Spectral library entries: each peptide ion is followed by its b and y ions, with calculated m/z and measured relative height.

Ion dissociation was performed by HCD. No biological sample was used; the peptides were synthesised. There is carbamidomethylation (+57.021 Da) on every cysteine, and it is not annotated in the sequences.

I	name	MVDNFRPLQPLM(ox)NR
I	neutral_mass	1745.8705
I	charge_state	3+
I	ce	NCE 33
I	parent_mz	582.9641
peak_mz  Relative intensity  ion
175.12  5  y1
231.12  19  b2
289.16  2  y2
323.67  8  y5(2+)
346.14  4  b3
382.18  1  b6(2+)
436.20  3  y3
460.19  1  b4
487.25  1  b8(2+)
492.77  1  y8(2+)
549.28  3  y4
551.28  1  b9(2+)
570.82  6  y9(2+)
607.25  1  b5
644.35  9  y10(2+)
646.33  29  y5
656.35  1  b11(2+)
701.37  26  y11(2+)
729.87  1  b12(2+)
758.89  100  y12(2+)
763.36  3  b6
774.39  2  y6
808.42  30  y13(2+)
887.48  1  y7
973.49  3  b8
984.53  6  y8
1101.55  2  b9

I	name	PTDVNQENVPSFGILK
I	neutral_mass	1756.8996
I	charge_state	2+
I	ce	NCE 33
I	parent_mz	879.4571
peak_mz  Relative intensity  ion
147.11  13  y1
199.11  13  b2
260.20  21  y2
314.13  69  b3
373.28  3  y3
413.20  21  b4
430.30  18  y4
527.25  13  b5
577.37  12  y5
616.34  3  y11(2+)
655.30  7  b6
664.40  5  y6
761.46  100  y7
784.35  6  b7
860.52  10  y8
898.39  8  b8
974.57  13  y9
997.46  11  b9
1103.61  14  y10
1231.67  6  y11
1345.71  13  y12
1385.63  2  b13
1444.78  3  y13
1559.81  3  y14
1660.85  1  y15

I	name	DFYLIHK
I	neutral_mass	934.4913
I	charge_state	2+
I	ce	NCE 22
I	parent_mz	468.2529
peak_mz  Relative intensity  ion
147.11  9  y1
263.10  32  b2
284.17  12  y2
337.21  13  y5(2+)
397.26  15  y3
410.74  29  y6(2+)
426.17  14  b3
510.34  31  y4
539.25  7  b4
652.33  3  b5
673.40  100  y5
789.39  6  b6
820.47  1  y6

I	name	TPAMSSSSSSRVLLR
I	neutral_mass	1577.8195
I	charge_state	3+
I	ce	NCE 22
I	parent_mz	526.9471
peak_mz  Relative intensity  ion
199.11  21  b2
270.14  17  b3
401.19  11  b4
488.22  3  b5
502.80  6  y9(2+)
546.31  16  y10(2+)
589.83  80  y11(2+)
655.35  47  y12(2+)
690.87  100  y13(2+)
739.39  8  y14(2+)

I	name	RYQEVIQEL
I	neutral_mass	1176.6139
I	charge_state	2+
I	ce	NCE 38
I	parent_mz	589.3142
peak_mz  Relative intensity  ion
132.10  33  y1
261.14  2  y2
289.14  4  b4(2+)
320.17  4  b2
338.67  1  b5(2+)
389.20  2  y3
448.23  11  b3
523.77  1  b8(2+)
577.27  100  b4
676.34  97  b5
789.43  55  b6
917.48  28  b7
1046.53  7  b8

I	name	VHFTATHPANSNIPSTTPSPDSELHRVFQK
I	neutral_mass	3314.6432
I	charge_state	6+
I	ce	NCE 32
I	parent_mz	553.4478
peak_mz  Relative intensity  ion
147.11  18  y1
237.13  88  b2
243.13  3  b4(2+)
275.17  5  y2
384.20  24  b3
422.24  10  y3
452.57  31  y11(3+)
464.28  6  y7(2+)
481.75  12  b9(2+)
485.25  6  b4
513.94  9  y13(3+)
538.77  26  b10(2+)
547.62  5  y14(3+)
556.29  10  b5
559.28  6  b16(3+)
572.32  26  y9(2+)
582.28  35  b11(2+)
625.31  30  b18(3+)
629.83  23  y10(2+)
639.30  100  b12(2+)
642.66  30  y17(3+)
657.34  10  b6
678.36  85  y11(2+)
695.85  19  b13(2+)
721.87  19  y12(2+)
770.40  73  y13(2+)
794.39  12  b7
814.47  9  y6
820.92  11  y14(2+)
871.45  15  y15(2+)
914.96  20  y16(2+)

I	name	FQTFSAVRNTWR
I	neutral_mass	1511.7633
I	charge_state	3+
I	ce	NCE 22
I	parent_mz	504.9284
peak_mz  Relative intensity  ion
276.13  22  b2
377.18  2  b3
495.27  4  y8(2+)
568.80  11  y9(2+)
619.33  100  y10(2+)
683.35  12  y11(2+)

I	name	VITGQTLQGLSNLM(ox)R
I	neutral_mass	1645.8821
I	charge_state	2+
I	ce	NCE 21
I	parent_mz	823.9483
peak_mz  Relative intensity  ion
175.12  11  y1
213.16  16  b2
314.21  11  b3
322.15  15  y2
371.23  3  b4
435.24  10  y3
499.29  16  b5
549.28  20  y4
574.81  1  y10(2+)
600.34  19  b6
636.31  60  y5
638.84  4  y11(2+)
667.35  18  y12(2+)
713.42  21  b7
717.87  100  y13(2+)
749.40  11  y6
774.41  6  y14(2+)
806.42  91  y7
841.48  30  b8
898.50  9  b9
934.48  50  y8
1011.58  21  b10
1047.56  22  y9
1098.62  7  b11
1148.61  25  y10
1212.66  3  b12
1276.67  5  y11
1325.74  5  b13
1333.69  9  y12
1434.74  11  y13
1472.78  4  b14

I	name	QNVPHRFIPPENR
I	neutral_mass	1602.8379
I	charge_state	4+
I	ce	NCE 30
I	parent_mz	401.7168
peak_mz  Relative intensity  ion
175.12  22  y1
243.11  6  b2
258.13  2  y4(2+)
289.16  43  y2
306.66  18  y5(2+)
342.18  2  b3
366.70  6  b6(2+)
418.20  35  y3
440.23  31  b7(2+)
496.77  11  b8(2+)
515.26  100  y4
583.31  2  y9(2+)
612.31  28  y5
631.84  13  y10(2+)
681.38  6  y11(2+)
715.37  8  b12(2+)